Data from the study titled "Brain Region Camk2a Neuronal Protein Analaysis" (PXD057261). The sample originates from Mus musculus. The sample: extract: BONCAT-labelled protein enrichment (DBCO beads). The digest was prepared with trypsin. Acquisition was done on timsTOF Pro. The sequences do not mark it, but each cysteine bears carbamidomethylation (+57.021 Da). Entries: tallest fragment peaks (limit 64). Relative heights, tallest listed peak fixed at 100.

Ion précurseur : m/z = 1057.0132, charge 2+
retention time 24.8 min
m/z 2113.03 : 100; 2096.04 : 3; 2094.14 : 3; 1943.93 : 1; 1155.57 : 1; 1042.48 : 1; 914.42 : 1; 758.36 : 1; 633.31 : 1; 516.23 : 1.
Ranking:
  AVSEEIESILQSGHLDEEK (0.90)
PTMs: none | Chemical formula: C89H145N23O36 | Monoisotopic mass: 2112.0223 Da | Source protein: Secernin-3 (Scrn3, Q3TMH2) | Location: 378-396 | Organism: Mus musculus | Measured neutral mass: 2112.012 Da
Interpreted peaks:
m/z 516.23: b(5)
m/z 633.31: y(5)
m/z 758.36: b(7)
m/z 914.42: y(8)
m/z 1042.48: y(9)
m/z 1155.57: y(10)
m/z 2113.03: prec